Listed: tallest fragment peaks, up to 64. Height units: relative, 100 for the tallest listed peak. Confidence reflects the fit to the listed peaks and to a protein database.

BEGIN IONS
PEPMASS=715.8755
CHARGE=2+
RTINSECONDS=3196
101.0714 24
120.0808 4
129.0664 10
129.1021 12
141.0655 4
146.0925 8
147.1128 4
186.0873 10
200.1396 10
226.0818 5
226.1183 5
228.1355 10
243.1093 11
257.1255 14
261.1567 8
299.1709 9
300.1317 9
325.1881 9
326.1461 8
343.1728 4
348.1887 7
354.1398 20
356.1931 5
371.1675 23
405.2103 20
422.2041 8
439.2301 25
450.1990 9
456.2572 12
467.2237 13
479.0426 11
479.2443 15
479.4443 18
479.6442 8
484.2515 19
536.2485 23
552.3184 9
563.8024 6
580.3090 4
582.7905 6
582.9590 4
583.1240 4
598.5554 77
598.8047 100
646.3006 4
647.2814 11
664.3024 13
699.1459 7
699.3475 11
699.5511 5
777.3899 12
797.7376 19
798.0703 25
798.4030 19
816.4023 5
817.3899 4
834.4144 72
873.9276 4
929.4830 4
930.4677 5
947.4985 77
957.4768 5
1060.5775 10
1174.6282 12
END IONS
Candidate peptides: {"AGQNIIGLQMGSNK": 0.99}
Modified residues: none | Chemical formula: C59H103N19O20S | Mass error: +1.2 ppm | Protein: Transgelin (DPMN_050046, A0A9D4CG07) | Residues: 162-175 | Protein's organism: Dreissena polymorpha | Stretches of unproven order: A1-G2
Matched peaks: y1 = 147.1128; y2 = 261.1567; y3 = 348.1887; y4 = 405.2103; y5 = 536.2485; y6 = 664.3024; y7 = 777.3899; y8 = 834.4144; y9 = 947.4985; y10 = 1060.5775; y11 = 1174.6282; b2 = 129.0664; b3 = 257.1255; b4 = 371.1675; b5 = 484.2515; y1-18 = 129.1021; y6-18 = 646.3006; y6-17 = 647.2814; y8-18 = 816.4023; y8-17 = 817.3899; y9-18 = 929.4830; y9-17 = 930.4677; b4-17 = 354.1398; b5-17 = 467.2237; b6-17 = 580.3090; a2 = 101.0714; a4 = 343.1728; a5 = 456.2572; int GQ = 186.0873; int NI-28 = 200.1396; int NI = 228.1355; int QN = 243.1093; int GLQ = 299.1709; int GQN = 300.1317; int QNI = 356.1931

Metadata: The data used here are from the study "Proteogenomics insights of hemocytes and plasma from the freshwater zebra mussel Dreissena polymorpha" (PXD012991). Material from Dreissena polymorpha was analysed. Peptides were produced with trypsin as the protease. Measured on Q Exactive.